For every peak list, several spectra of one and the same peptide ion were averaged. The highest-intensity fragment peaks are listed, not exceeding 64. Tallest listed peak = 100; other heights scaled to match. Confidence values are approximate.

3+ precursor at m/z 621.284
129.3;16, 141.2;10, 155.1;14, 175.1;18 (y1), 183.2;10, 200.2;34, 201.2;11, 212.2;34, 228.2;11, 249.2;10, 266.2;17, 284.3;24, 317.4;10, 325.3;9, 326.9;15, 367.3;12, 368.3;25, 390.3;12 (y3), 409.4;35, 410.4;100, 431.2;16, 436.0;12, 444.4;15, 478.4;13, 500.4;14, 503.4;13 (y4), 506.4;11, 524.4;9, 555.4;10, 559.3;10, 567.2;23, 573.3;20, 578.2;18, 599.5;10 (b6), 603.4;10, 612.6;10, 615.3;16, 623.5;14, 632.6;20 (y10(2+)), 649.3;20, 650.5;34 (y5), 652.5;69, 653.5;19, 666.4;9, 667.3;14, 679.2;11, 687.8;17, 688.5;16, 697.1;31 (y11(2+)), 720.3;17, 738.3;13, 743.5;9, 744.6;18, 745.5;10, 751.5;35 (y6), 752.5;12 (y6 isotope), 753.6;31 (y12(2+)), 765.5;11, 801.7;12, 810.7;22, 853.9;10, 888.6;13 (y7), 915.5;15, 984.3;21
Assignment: GSPN(deam)IEMDEHTFLTNR
Confidence: high, 99%
Modifications: deamidation on N4 | Chemical formula: C78H120N22O29S | Calculated mass: 1860.8312 Da | Intensity explained: 19%

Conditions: The sample was sourced from Zea mays. Frag. method: HCD. Fragment tolerance: 0.5 m/z.